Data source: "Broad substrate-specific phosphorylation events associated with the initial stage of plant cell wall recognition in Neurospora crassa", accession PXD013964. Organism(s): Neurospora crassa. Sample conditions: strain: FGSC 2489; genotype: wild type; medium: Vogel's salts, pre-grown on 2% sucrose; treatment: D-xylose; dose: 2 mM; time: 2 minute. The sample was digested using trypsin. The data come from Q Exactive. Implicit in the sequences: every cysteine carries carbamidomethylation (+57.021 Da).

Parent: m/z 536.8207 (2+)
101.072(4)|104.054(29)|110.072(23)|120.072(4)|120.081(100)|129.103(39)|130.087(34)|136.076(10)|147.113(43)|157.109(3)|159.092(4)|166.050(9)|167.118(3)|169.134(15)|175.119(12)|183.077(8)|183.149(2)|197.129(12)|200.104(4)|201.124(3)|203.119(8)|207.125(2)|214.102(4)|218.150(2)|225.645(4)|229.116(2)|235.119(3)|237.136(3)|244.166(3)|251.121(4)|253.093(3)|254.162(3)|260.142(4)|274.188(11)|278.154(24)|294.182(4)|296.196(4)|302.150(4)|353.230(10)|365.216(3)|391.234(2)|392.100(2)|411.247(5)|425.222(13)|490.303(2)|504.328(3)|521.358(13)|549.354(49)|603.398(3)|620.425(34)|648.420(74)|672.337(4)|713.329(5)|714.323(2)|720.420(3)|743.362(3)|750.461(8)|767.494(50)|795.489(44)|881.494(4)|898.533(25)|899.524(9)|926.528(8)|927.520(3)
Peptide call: RPVPVVFMK
Match probability: 0.99
Other candidates: n/a
PTMs: none; Molecular formula: C51H85N13O10S; Monoisotopic mass: 1071.6263 Da; Precursor error: +0.5 ppm; Intensity explained: 76%; Bonds covered: 7 of 8; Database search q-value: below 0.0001; Protein: Ribosomal L1 domain-containing protein 1 (NCU11321, A7UWT0); Protein positions: 178-186; Measured neutral mass: 1071.627 Da
Fragment ions: y1+ 147.113; y2+ 278.154; y3+ 425.222; b2+ 254.162; b3+ 353.230; b4++ 225.645; b5+ 549.354; b6+ 648.420; b7+ 795.489; b8+ 926.528; y1-H2O+ 129.103; y1-NH3+ 130.087; y2-H2O+ 260.142; b2-NH3+ 237.136; a5+ 521.358; a6+ 620.425; a7+ 767.494; a8+ 898.533; int. PV-CO 169.134; int. PV 197.129; int. PVP 294.182; int. VPV 296.196; imm. M 104.054; imm. F 120.081